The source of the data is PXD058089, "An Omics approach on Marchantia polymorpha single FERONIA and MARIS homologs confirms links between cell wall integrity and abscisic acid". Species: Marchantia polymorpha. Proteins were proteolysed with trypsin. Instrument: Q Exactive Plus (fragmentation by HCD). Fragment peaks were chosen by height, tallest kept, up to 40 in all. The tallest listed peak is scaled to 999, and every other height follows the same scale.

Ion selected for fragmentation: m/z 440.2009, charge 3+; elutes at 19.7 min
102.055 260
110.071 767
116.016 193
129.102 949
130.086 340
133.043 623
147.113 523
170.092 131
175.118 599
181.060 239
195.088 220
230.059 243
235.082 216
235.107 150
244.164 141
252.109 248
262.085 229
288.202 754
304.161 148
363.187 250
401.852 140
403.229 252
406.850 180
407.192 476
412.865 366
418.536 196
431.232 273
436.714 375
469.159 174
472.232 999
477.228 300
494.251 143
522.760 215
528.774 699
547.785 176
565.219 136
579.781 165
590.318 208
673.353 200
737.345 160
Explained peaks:
147.113 → y1 +K
363.187 → y3 +SE
477.228 → y4 +N
590.318 → y5 +L
737.345 → y6 +M(ox)
494.251 → y8(2+) +HI
522.760 → y9(2+) +G
579.781 → y10(2+) +N
469.159 → b4
235.082 → b4(2+)
129.102 → y1-H2O
130.086 → y1-NH3
673.353 → y6-CH4SO
547.785 → y10-CH4SO(2+)
565.219 → b5-NH3
133.043 → a1
102.055 → Imm-E
110.071 → Imm-H
Match: C(cam)NGHIM(ox)LNSEK (99%)
PTMs: carbamidomethylation on C1 and oxidation on M6
Molecular formula: C52H87N17O19S2
Intensity explained: 44%
Bond coverage: 9 of 10
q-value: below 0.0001
Observed mass: 1317.581 Da
Order taken from the database: S9-E10